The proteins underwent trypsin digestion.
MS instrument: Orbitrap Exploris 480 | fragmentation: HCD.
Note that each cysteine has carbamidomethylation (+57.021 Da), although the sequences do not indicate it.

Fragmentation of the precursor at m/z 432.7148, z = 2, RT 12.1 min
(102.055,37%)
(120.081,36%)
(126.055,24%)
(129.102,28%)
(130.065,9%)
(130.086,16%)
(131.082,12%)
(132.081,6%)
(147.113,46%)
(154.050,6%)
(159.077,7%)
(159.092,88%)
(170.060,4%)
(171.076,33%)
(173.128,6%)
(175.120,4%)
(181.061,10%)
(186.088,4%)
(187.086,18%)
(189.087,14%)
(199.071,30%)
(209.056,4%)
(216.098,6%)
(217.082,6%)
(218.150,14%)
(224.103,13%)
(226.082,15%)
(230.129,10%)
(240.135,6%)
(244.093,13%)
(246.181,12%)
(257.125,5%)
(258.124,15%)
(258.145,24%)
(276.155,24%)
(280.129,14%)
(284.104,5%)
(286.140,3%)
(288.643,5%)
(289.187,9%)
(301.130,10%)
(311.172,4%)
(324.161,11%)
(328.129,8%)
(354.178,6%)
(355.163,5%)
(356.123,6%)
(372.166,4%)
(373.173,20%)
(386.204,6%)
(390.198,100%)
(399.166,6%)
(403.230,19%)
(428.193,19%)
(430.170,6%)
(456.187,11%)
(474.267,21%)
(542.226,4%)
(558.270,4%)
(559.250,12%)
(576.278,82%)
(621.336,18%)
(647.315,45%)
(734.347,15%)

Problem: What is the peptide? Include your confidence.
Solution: ENFANAAK
Estimated confidence: 0.99
Alternatives: none

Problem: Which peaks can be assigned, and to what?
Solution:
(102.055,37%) a1
(120.081,36%) imm. F
(126.055,24%) unassigned
(129.102,28%) y1-18
(130.065,9%) unassigned
(130.086,16%) y1-17
(131.082,12%) unassigned
(132.081,6%) unassigned
(147.113,46%) y1
(154.050,6%) unassigned
(159.077,7%) unassigned
(159.092,88%) unassigned
(170.060,4%) unassigned
(171.076,33%) unassigned
(173.128,6%) unassigned
(175.120,4%) unassigned
(181.061,10%) unassigned
(186.088,4%) unassigned
(187.086,18%) unassigned
(189.087,14%) unassigned
(199.071,30%) unassigned
(209.056,4%) unassigned
(216.098,6%) a2
(217.082,6%) unassigned
(218.150,14%) y2
(224.103,13%) unassigned
(226.082,15%) b2-18
(230.129,10%) unassigned
(240.135,6%) unassigned
(244.093,13%) b2
(246.181,12%) unassigned
(257.125,5%) int ANA
(258.124,15%) unassigned
(258.145,24%) unassigned
(276.155,24%) unassigned
(280.129,14%) unassigned
(284.104,5%) unassigned
(286.140,3%) unassigned
(288.643,5%) unassigned
(289.187,9%) y3
(301.130,10%) unassigned
(311.172,4%) y6^2
(324.161,11%) unassigned
(328.129,8%) unassigned
(354.178,6%) unassigned
(355.163,5%) unassigned
(356.123,6%) unassigned
(372.166,4%) unassigned
(373.173,20%) unassigned
(386.204,6%) y4-17
(390.198,100%) unassigned
(399.166,6%) unassigned
(403.230,19%) y4
(428.193,19%) unassigned
(430.170,6%) unassigned
(456.187,11%) unassigned
(474.267,21%) y5
(542.226,4%) unassigned
(558.270,4%) unassigned
(559.250,12%) unassigned
(576.278,82%) unassigned
(621.336,18%) y6
(647.315,45%) unassigned
(734.347,15%) unassigned